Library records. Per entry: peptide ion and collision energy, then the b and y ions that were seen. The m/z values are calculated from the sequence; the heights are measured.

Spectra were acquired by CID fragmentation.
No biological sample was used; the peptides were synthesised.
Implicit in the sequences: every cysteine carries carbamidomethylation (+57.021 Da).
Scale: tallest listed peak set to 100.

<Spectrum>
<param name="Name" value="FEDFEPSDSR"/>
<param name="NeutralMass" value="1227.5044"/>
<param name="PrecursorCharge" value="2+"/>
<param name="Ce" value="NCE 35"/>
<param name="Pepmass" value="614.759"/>
<peaks>
  <pt mz="1081.443" rel="2" ann="y9"/>
  <pt mz="1054.400" rel="1" ann="b9"/>
  <pt mz="967.368" rel="9" ann="b8"/>
  <pt mz="952.401" rel="52" ann="y8"/>
  <pt mz="852.341" rel="1" ann="b7"/>
  <pt mz="837.374" rel="17" ann="y7"/>
  <pt mz="765.309" rel="1" ann="b6"/>
  <pt mz="690.305" rel="26" ann="y6"/>
  <pt mz="668.256" rel="43" ann="b5"/>
  <pt mz="561.263" rel="100" ann="y5"/>
  <pt mz="541.225" rel="1" ann="y9²⁺"/>
  <pt mz="539.214" rel="10" ann="b4"/>
  <pt mz="476.704" rel="1" ann="y8²⁺"/>
  <pt mz="464.210" rel="2" ann="y4"/>
  <pt mz="419.190" rel="1" ann="y7²⁺"/>
  <pt mz="392.145" rel="19" ann="b3"/>
  <pt mz="377.178" rel="1" ann="y3"/>
  <pt mz="345.656" rel="1" ann="y6²⁺"/>
  <pt mz="281.135" rel="1" ann="y5²⁺"/>
  <pt mz="277.118" rel="18" ann="b2"/>
  <pt mz="262.151" rel="8" ann="y2"/>
  <pt mz="175.119" rel="1" ann="y1"/>
</peaks>
</Spectrum>

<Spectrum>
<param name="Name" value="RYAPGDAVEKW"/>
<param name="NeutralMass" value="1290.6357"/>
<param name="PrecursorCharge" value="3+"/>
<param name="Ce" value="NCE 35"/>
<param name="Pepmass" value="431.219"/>
<peaks>
  <pt mz="972.479" rel="1" ann="y9"/>
  <pt mz="959.458" rel="7" ann="b9"/>
  <pt mz="830.416" rel="3" ann="b8"/>
  <pt mz="804.389" rel="1" ann="y7"/>
  <pt mz="747.367" rel="1" ann="y6"/>
  <pt mz="731.347" rel="14" ann="b7"/>
  <pt mz="660.310" rel="10" ann="b6"/>
  <pt mz="632.340" rel="3" ann="y5"/>
  <pt mz="568.275" rel="2" ann="y10²⁺"/>
  <pt mz="561.303" rel="24" ann="y4"/>
  <pt mz="545.283" rel="67" ann="b5"/>
  <pt mz="544.280" rel="81" ann="b10²⁺"/>
  <pt mz="488.262" rel="1" ann="b4"/>
  <pt mz="486.743" rel="7" ann="y9²⁺"/>
  <pt mz="480.233" rel="5" ann="b9²⁺"/>
  <pt mz="462.235" rel="49" ann="y3"/>
  <pt mz="451.224" rel="2" ann="y8²⁺"/>
  <pt mz="415.711" rel="100" ann="b8²⁺"/>
  <pt mz="391.209" rel="7" ann="b3"/>
  <pt mz="374.187" rel="3" ann="y6²⁺"/>
  <pt mz="366.177" rel="21" ann="b7²⁺"/>
  <pt mz="333.192" rel="2" ann="y2"/>
  <pt mz="330.659" rel="5" ann="b6²⁺"/>
  <pt mz="320.172" rel="1" ann="b2"/>
  <pt mz="316.674" rel="7" ann="y5²⁺"/>
  <pt mz="281.155" rel="9" ann="y4²⁺"/>
  <pt mz="273.145" rel="1" ann="b5²⁺"/>
  <pt mz="244.634" rel="1" ann="b4²⁺"/>
  <pt mz="205.097" rel="17" ann="y1"/>
  <pt mz="196.108" rel="1" ann="b3²⁺"/>
  <pt mz="167.100" rel="1" ann="y2²⁺"/>
  <pt mz="160.589" rel="1" ann="b2²⁺"/>
</peaks>
</Spectrum>

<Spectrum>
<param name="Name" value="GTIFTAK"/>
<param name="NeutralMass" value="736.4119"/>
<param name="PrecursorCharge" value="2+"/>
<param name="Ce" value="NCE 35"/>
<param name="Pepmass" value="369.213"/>
<peaks>
  <pt mz="680.398" rel="1" ann="y6"/>
  <pt mz="591.314" rel="2" ann="b6"/>
  <pt mz="579.350" rel="100" ann="y5"/>
  <pt mz="520.277" rel="2" ann="b5"/>
  <pt mz="466.266" rel="55" ann="y4"/>
  <pt mz="419.229" rel="4" ann="b4"/>
  <pt mz="340.703" rel="3" ann="y6²⁺"/>
  <pt mz="319.198" rel="8" ann="y3"/>
  <pt mz="290.179" rel="20" ann="y5²⁺"/>
  <pt mz="272.160" rel="6" ann="b3"/>
  <pt mz="218.150" rel="2" ann="y2"/>
  <pt mz="159.076" rel="26" ann="b2"/>
  <pt mz="147.113" rel="2" ann="y1"/>
</peaks>
</Spectrum>

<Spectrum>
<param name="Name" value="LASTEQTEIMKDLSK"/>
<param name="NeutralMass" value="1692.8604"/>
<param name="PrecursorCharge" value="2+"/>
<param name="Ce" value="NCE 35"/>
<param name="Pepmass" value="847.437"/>
<peaks>
  <pt mz="1547.762" rel="12" ann="b14"/>
  <pt mz="1509.746" rel="6" ann="y13"/>
  <pt mz="1460.730" rel="19" ann="b13"/>
  <pt mz="1422.714" rel="7" ann="y12"/>
  <pt mz="1347.646" rel="22" ann="b12"/>
  <pt mz="1321.667" rel="20" ann="y11"/>
  <pt mz="1232.619" rel="3" ann="b11"/>
  <pt mz="1192.624" rel="27" ann="y10"/>
  <pt mz="1104.524" rel="6" ann="b10"/>
  <pt mz="1064.566" rel="45" ann="y9"/>
  <pt mz="973.484" rel="11" ann="b9"/>
  <pt mz="963.518" rel="32" ann="y8"/>
  <pt mz="860.400" rel="8" ann="b8"/>
  <pt mz="834.475" rel="26" ann="y7"/>
  <pt mz="790.895" rel="25" ann="y14²⁺"/>
  <pt mz="774.385" rel="9" ann="b14²⁺"/>
  <pt mz="755.377" rel="100" ann="y13²⁺"/>
  <pt mz="731.357" rel="12" ann="b7"/>
  <pt mz="721.391" rel="37" ann="y6"/>
  <pt mz="711.861" rel="18" ann="y12²⁺"/>
  <pt mz="674.327" rel="14" ann="b12²⁺"/>
  <pt mz="661.337" rel="9" ann="y11²⁺"/>
  <pt mz="630.309" rel="7" ann="b6"/>
  <pt mz="596.816" rel="9" ann="y10²⁺"/>
  <pt mz="590.351" rel="19" ann="y5"/>
  <pt mz="502.251" rel="6" ann="b5"/>
  <pt mz="482.263" rel="2" ann="y8²⁺"/>
  <pt mz="462.256" rel="19" ann="y4"/>
  <pt mz="373.208" rel="4" ann="b4"/>
  <pt mz="347.229" rel="11" ann="y3"/>
  <pt mz="272.160" rel="3" ann="b3"/>
</peaks>
</Spectrum>

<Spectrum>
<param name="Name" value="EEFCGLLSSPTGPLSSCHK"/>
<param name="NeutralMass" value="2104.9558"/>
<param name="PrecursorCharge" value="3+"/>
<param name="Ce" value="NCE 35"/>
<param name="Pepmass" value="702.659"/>
<peaks>
  <pt mz="1662.768" rel="1" ann="b16"/>
  <pt mz="1488.704" rel="1" ann="b14"/>
  <pt mz="1375.620" rel="1" ann="b13"/>
  <pt mz="1278.567" rel="1" ann="b12"/>
  <pt mz="1257.589" rel="1" ann="y12"/>
  <pt mz="1221.546" rel="1" ann="b11"/>
  <pt mz="1170.557" rel="1" ann="y11"/>
  <pt mz="1120.498" rel="1" ann="b10"/>
  <pt mz="1083.525" rel="1" ann="y10"/>
  <pt mz="1023.445" rel="1" ann="b9"/>
  <pt mz="988.964" rel="2" ann="y18²⁺"/>
  <pt mz="986.472" rel="1" ann="y9"/>
  <pt mz="936.413" rel="2" ann="b8"/>
  <pt mz="924.443" rel="34" ann="y17²⁺"/>
  <pt mz="885.425" rel="1" ann="y8"/>
  <pt mz="850.908" rel="38" ann="y16²⁺"/>
  <pt mz="849.381" rel="4" ann="b7"/>
  <pt mz="828.403" rel="1" ann="y7"/>
  <pt mz="770.893" rel="100" ann="y15²⁺"/>
  <pt mz="742.382" rel="19" ann="y14²⁺"/>
  <pt mz="736.297" rel="4" ann="b6"/>
  <pt mz="731.350" rel="1" ann="y6"/>
  <pt mz="685.840" rel="97" ann="y13²⁺"/>
  <pt mz="629.298" rel="75" ann="y12²⁺"/>
  <pt mz="623.213" rel="1" ann="b5"/>
  <pt mz="618.266" rel="3" ann="y5"/>
  <pt mz="585.782" rel="37" ann="y11²⁺"/>
  <pt mz="566.192" rel="2" ann="b4"/>
  <pt mz="542.266" rel="26" ann="y10²⁺"/>
  <pt mz="531.234" rel="2" ann="y4"/>
  <pt mz="493.740" rel="1" ann="y9²⁺"/>
  <pt mz="444.202" rel="1" ann="y3"/>
  <pt mz="443.216" rel="3" ann="y8²⁺"/>
  <pt mz="414.705" rel="2" ann="y7²⁺"/>
  <pt mz="406.161" rel="3" ann="b3"/>
  <pt mz="366.179" rel="1" ann="y6²⁺"/>
  <pt mz="309.637" rel="1" ann="y5²⁺"/>
  <pt mz="284.172" rel="1" ann="y2"/>
  <pt mz="266.121" rel="1" ann="y4²⁺"/>
  <pt mz="259.092" rel="2" ann="b2"/>
</peaks>
</Spectrum>

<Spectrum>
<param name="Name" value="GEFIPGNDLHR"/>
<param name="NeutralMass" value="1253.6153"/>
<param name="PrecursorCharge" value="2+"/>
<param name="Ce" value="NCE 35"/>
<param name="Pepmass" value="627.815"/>
<peaks>
  <pt mz="1080.511" rel="2" ann="b10"/>
  <pt mz="1068.558" rel="1" ann="y9"/>
  <pt mz="943.452" rel="1" ann="b9"/>
  <pt mz="921.490" rel="2" ann="y8"/>
  <pt mz="830.368" rel="1" ann="b8"/>
  <pt mz="808.406" rel="100" ann="y7"/>
  <pt mz="715.341" rel="1" ann="b7"/>
  <pt mz="711.353" rel="3" ann="y6"/>
  <pt mz="654.332" rel="1" ann="y5"/>
  <pt mz="601.298" rel="1" ann="b6"/>
  <pt mz="599.304" rel="1" ann="y10²⁺"/>
  <pt mz="544.277" rel="1" ann="b5"/>
  <pt mz="540.289" rel="1" ann="y4"/>
  <pt mz="534.783" rel="5" ann="y9²⁺"/>
  <pt mz="461.249" rel="5" ann="y8²⁺"/>
  <pt mz="447.224" rel="11" ann="b4"/>
  <pt mz="425.262" rel="2" ann="y3"/>
  <pt mz="404.707" rel="15" ann="y7²⁺"/>
  <pt mz="356.180" rel="1" ann="y6²⁺"/>
  <pt mz="334.140" rel="35" ann="b3"/>
  <pt mz="327.670" rel="1" ann="y5²⁺"/>
  <pt mz="312.178" rel="1" ann="y2"/>
  <pt mz="187.071" rel="1" ann="b2"/>
</peaks>
</Spectrum>

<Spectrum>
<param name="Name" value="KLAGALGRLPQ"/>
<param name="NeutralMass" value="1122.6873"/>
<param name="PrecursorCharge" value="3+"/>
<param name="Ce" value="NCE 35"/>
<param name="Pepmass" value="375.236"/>
<peaks>
  <pt mz="880.573" rel="1" ann="b9"/>
  <pt mz="811.478" rel="1" ann="y8"/>
  <pt mz="767.489" rel="1" ann="b8"/>
  <pt mz="754.457" rel="1" ann="y7"/>
  <pt mz="683.420" rel="1" ann="y6"/>
  <pt mz="611.388" rel="1" ann="b7"/>
  <pt mz="570.336" rel="42" ann="y5"/>
  <pt mz="554.366" rel="13" ann="b6"/>
  <pt mz="513.314" rel="3" ann="y4"/>
  <pt mz="498.303" rel="8" ann="y10²⁺"/>
  <pt mz="489.316" rel="15" ann="b10²⁺"/>
  <pt mz="441.282" rel="100" ann="b5"/>
  <pt mz="406.243" rel="1" ann="y8²⁺"/>
  <pt mz="384.248" rel="7" ann="b8²⁺"/>
  <pt mz="370.245" rel="1" ann="b4"/>
  <pt mz="357.213" rel="4" ann="y3"/>
  <pt mz="342.214" rel="18" ann="y6²⁺"/>
  <pt mz="313.223" rel="1" ann="b3"/>
  <pt mz="306.197" rel="2" ann="b7²⁺"/>
  <pt mz="285.672" rel="14" ann="y5²⁺"/>
  <pt mz="277.687" rel="10" ann="b6²⁺"/>
  <pt mz="257.161" rel="1" ann="y4²⁺"/>
  <pt mz="244.129" rel="14" ann="y2"/>
  <pt mz="242.186" rel="1" ann="b2"/>
  <pt mz="221.145" rel="1" ann="b5²⁺"/>
  <pt mz="157.115" rel="1" ann="b3²⁺"/>
  <pt mz="147.076" rel="2" ann="y1"/>
</peaks>
</Spectrum>

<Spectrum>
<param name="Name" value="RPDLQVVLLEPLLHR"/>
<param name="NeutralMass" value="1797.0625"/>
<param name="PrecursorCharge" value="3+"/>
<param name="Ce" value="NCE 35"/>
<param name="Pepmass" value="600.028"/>
<peaks>
  <pt mz="1486.899" rel="1" ann="b13"/>
  <pt mz="1373.815" rel="1" ann="b12"/>
  <pt mz="1316.805" rel="1" ann="y11"/>
  <pt mz="1188.746" rel="1" ann="y10"/>
  <pt mz="1163.678" rel="9" ann="b10"/>
  <pt mz="1089.678" rel="2" ann="y9"/>
  <pt mz="1034.636" rel="6" ann="b9"/>
  <pt mz="990.609" rel="11" ann="y8"/>
  <pt mz="921.552" rel="29" ann="b8"/>
  <pt mz="877.525" rel="23" ann="y7"/>
  <pt mz="821.488" rel="5" ann="y14²⁺"/>
  <pt mz="812.483" rel="11" ann="b14²⁺"/>
  <pt mz="808.468" rel="35" ann="b7"/>
  <pt mz="772.962" rel="25" ann="y13²⁺"/>
  <pt mz="764.441" rel="36" ann="y6"/>
  <pt mz="743.953" rel="3" ann="b13²⁺"/>
  <pt mz="715.448" rel="3" ann="y12²⁺"/>
  <pt mz="709.399" rel="26" ann="b6"/>
  <pt mz="687.411" rel="3" ann="b12²⁺"/>
  <pt mz="658.906" rel="2" ann="y11²⁺"/>
  <pt mz="635.399" rel="100" ann="y5"/>
  <pt mz="630.869" rel="2" ann="b11²⁺"/>
  <pt mz="610.331" rel="9" ann="b5"/>
  <pt mz="594.877" rel="1" ann="y10²⁺"/>
  <pt mz="582.343" rel="26" ann="b10²⁺"/>
  <pt mz="545.343" rel="4" ann="y9²⁺"/>
  <pt mz="538.346" rel="8" ann="y4"/>
  <pt mz="517.821" rel="21" ann="b9²⁺"/>
  <pt mz="495.808" rel="10" ann="y8²⁺"/>
  <pt mz="482.272" rel="3" ann="b4"/>
  <pt mz="439.266" rel="7" ann="y7²⁺"/>
  <pt mz="425.262" rel="8" ann="y3"/>
  <pt mz="404.737" rel="26" ann="b7²⁺"/>
  <pt mz="369.188" rel="3" ann="b3"/>
  <pt mz="355.203" rel="10" ann="b6²⁺"/>
  <pt mz="318.203" rel="19" ann="y5²⁺"/>
  <pt mz="312.178" rel="5" ann="y2"/>
  <pt mz="305.669" rel="1" ann="b5²⁺"/>
  <pt mz="269.677" rel="1" ann="y4²⁺"/>
  <pt mz="254.161" rel="1" ann="b2"/>
  <pt mz="213.135" rel="1" ann="y3²⁺"/>
  <pt mz="185.098" rel="1" ann="b3²⁺"/>
  <pt mz="175.119" rel="2" ann="y1"/>
</peaks>
</Spectrum>

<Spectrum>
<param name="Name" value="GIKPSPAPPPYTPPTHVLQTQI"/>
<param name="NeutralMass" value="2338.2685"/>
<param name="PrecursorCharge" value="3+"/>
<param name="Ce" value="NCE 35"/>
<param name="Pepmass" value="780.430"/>
<peaks>
  <pt mz="1688.901" rel="1" ann="y15"/>
  <pt mz="1591.848" rel="1" ann="y14"/>
  <pt mz="1494.795" rel="2" ann="y13"/>
  <pt mz="1397.742" rel="1" ann="y12"/>
  <pt mz="1303.704" rel="1" ann="b13"/>
  <pt mz="1234.679" rel="3" ann="y11"/>
  <pt mz="1206.652" rel="25" ann="b12"/>
  <pt mz="1133.631" rel="24" ann="y10"/>
  <pt mz="1105.604" rel="24" ann="b11"/>
  <pt mz="1040.565" rel="53" ann="b20²⁺"/>
  <pt mz="1036.579" rel="5" ann="y9"/>
  <pt mz="1021.041" rel="30" ann="y19²⁺"/>
  <pt mz="990.041" rel="100" ann="b19²⁺"/>
  <pt mz="972.515" rel="1" ann="y18²⁺"/>
  <pt mz="942.541" rel="3" ann="b10"/>
  <pt mz="939.526" rel="1" ann="y8"/>
  <pt mz="928.999" rel="2" ann="y17²⁺"/>
  <pt mz="926.012" rel="37" ann="b18²⁺"/>
  <pt mz="880.473" rel="1" ann="y16²⁺"/>
  <pt mz="869.470" rel="7" ann="b17²⁺"/>
  <pt mz="845.488" rel="55" ann="b9"/>
  <pt mz="844.954" rel="55" ann="y15²⁺"/>
  <pt mz="838.478" rel="1" ann="y7"/>
  <pt mz="796.428" rel="6" ann="y14²⁺"/>
  <pt mz="751.406" rel="1" ann="b15²⁺"/>
  <pt mz="748.435" rel="8" ann="b8"/>
  <pt mz="747.901" rel="1" ann="y13²⁺"/>
  <pt mz="701.419" rel="2" ann="y6"/>
  <pt mz="652.356" rel="18" ann="b13²⁺"/>
  <pt mz="651.382" rel="48" ann="b7"/>
  <pt mz="617.843" rel="7" ann="y11²⁺"/>
  <pt mz="603.830" rel="35" ann="b12²⁺"/>
  <pt mz="602.351" rel="3" ann="y5"/>
  <pt mz="580.345" rel="1" ann="b6"/>
  <pt mz="567.319" rel="33" ann="y10²⁺"/>
  <pt mz="553.306" rel="6" ann="b11²⁺"/>
  <pt mz="518.793" rel="1" ann="y9²⁺"/>
  <pt mz="489.267" rel="4" ann="y4"/>
  <pt mz="483.293" rel="2" ann="b5"/>
  <pt mz="470.267" rel="1" ann="y8²⁺"/>
  <pt mz="423.248" rel="4" ann="b9²⁺"/>
  <pt mz="396.261" rel="1" ann="b4"/>
  <pt mz="374.721" rel="2" ann="b8²⁺"/>
  <pt mz="361.208" rel="8" ann="y3"/>
  <pt mz="326.195" rel="1" ann="b7²⁺"/>
  <pt mz="299.208" rel="1" ann="b3"/>
  <pt mz="260.160" rel="3" ann="y2"/>
  <pt mz="242.150" rel="2" ann="b5²⁺"/>
</peaks>
</Spectrum>

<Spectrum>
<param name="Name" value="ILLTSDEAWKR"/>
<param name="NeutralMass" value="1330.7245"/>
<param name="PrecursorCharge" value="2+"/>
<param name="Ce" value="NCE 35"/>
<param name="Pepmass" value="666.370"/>
<peaks>
  <pt mz="1218.648" rel="2" ann="y10"/>
  <pt mz="1157.620" rel="1" ann="b10"/>
  <pt mz="1105.564" rel="39" ann="y9"/>
  <pt mz="1029.525" rel="2" ann="b9"/>
  <pt mz="992.480" rel="55" ann="y8"/>
  <pt mz="891.432" rel="38" ann="y7"/>
  <pt mz="843.446" rel="2" ann="b8"/>
  <pt mz="804.400" rel="15" ann="y6"/>
  <pt mz="772.409" rel="1" ann="b7"/>
  <pt mz="689.373" rel="29" ann="y5"/>
  <pt mz="643.366" rel="9" ann="b6"/>
  <pt mz="609.828" rel="38" ann="y10²⁺"/>
  <pt mz="579.314" rel="1" ann="b10²⁺"/>
  <pt mz="560.330" rel="11" ann="y4"/>
  <pt mz="553.285" rel="100" ann="y9²⁺"/>
  <pt mz="528.339" rel="1" ann="b5"/>
  <pt mz="496.743" rel="23" ann="y8²⁺"/>
  <pt mz="489.293" rel="8" ann="y3"/>
  <pt mz="446.220" rel="5" ann="y7²⁺"/>
  <pt mz="441.307" rel="4" ann="b4"/>
  <pt mz="402.704" rel="1" ann="y6²⁺"/>
  <pt mz="345.190" rel="1" ann="y5²⁺"/>
  <pt mz="340.259" rel="4" ann="b3"/>
  <pt mz="303.214" rel="3" ann="y2"/>
  <pt mz="227.175" rel="14" ann="b2"/>
</peaks>
</Spectrum>